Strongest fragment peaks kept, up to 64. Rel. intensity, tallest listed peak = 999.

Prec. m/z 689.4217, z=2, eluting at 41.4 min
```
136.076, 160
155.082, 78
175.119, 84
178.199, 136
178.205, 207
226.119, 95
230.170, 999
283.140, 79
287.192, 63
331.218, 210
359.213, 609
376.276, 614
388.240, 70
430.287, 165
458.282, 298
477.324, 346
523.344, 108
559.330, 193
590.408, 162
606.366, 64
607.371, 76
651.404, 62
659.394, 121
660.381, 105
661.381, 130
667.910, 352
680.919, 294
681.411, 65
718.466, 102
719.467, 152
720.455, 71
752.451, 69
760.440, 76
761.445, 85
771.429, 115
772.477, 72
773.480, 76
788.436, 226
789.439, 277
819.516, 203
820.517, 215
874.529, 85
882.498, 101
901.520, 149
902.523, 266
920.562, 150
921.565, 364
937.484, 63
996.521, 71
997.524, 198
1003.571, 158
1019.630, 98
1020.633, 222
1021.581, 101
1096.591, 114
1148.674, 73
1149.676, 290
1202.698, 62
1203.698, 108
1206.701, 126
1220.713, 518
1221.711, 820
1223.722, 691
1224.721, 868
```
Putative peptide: (+229.16)-EVTTQLTK(+229.16)
Confidence: 0.99
Molecular formula: C55[13C]8H110N12[15N]2O19
Calculated monoisotopic mass: 1376.8281 Da
Precursor error: +0.6 ppm
Matched intensity: 37%
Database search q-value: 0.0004
Species: Mus musculus
Neutral mass: 1376.829 Da
Interpreted peaks:
* 230.170 = whole tag
* 376.276 = y1
* 359.213 = b1
* 477.324 = y2
* 458.282 = b2
* 788.436 = b5
* 820.517 = y5 13C
* 331.218 = a1
* 819.516 = y5
* 559.330 = b3
* 430.287 = a2
* 590.408 = y3
* 920.562 = y6
* 901.520 = b6
* 660.381 = b4
* 718.466 = y4
* 1019.630 = y7
* 760.440 = a5

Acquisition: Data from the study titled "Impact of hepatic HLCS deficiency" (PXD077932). This one is from Mus musculus. The sample: run type: fraction series; material: liver; genotype: Hlcs floxed; time: 24 h fasted; tmt mix: eGFP-injected control and iCre-injected Hlcs liver knockout; fraction: 3. The protease used was trypsin. Instrument: Orbitrap Fusion Lumos, HCD.